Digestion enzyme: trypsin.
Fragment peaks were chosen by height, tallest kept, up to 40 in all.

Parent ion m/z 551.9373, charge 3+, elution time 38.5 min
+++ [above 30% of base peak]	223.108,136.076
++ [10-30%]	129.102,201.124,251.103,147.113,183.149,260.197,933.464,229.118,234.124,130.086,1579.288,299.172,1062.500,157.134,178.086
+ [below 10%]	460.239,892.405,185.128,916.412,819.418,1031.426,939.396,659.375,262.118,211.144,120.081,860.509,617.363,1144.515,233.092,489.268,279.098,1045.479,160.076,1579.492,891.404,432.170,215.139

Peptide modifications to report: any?
No, none.

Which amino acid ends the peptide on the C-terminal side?
K, lysine.

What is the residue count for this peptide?
14 amino acid residues.

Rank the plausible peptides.
SYIDLENSDKNDLK, firm

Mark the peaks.
223.11: a2
136.08: imm Y
129.10: y1-H2O
201.12: internal ID-CO
251.10: b2
147.11: y1
260.20: y2
933.46: y8
229.12: internal ID
130.09: y1-NH3
1062.50: y9
819.42: y7
617.36: y5
233.09: b2-H2O
489.27: y4
1045.48: y9-NH3

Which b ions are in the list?
b2.

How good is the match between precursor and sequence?
The calculated m/z equals 551.9371; accordingly, the error equals +0.4 ppm.

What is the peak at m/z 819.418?
The signal at m/z 819.418 corresponds to y7, namely the last 7 residues (SDKNDLK), charge 1+.

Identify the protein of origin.
Nocturnin (A0A3Q0KJY7), residues 14 to 27.